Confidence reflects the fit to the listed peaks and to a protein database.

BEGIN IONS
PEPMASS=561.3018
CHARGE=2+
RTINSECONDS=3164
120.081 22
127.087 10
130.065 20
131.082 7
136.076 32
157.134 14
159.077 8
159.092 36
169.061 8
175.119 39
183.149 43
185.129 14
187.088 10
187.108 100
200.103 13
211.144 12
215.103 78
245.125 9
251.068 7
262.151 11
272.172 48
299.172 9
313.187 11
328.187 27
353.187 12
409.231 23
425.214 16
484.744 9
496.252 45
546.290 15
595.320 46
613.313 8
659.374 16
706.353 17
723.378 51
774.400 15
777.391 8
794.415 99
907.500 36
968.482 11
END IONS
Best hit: DVIAQVAYSR
Conf.: 0.99
Also possible: none
Mass error: +1.2 ppm
Intensity explained: 68%
Bond coverage: 8 of 9
From protein: Ribosomal protein L5 (PTSG_07253, F2UEH8)
Position in protein: 85-94
Protein's organism: Salpingoeca rosetta
Observed mass: 1120.589 Da
Residues whose order the peaks leave open: D1-V2
Fragment assignments: 175.12 (y(1)); 262.15 (y(2)); 425.21 (y(3)); 496.25 (y(4)); 595.32 (y(5)); 723.38 (y(6)); 794.42 (y(7)); 907.50 (y(8)); 215.10 (b(2)); 328.19 (b(3)); 245.13 (y(2)-NH3); 706.35 (y(6)-NH3); 353.19 (y(6)-H2O^2); 777.39 (y(7)-NH3); 187.11 (a(2)); 157.13 (IA-CO internal); 185.13 (IA internal); 200.10 (AQ internal); 299.17 (AQV internal); 313.19 (IAQ internal); 136.08 (imm Y)

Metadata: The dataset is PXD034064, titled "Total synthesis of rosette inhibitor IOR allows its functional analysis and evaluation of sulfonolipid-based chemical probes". The digesting enzyme was trypsin.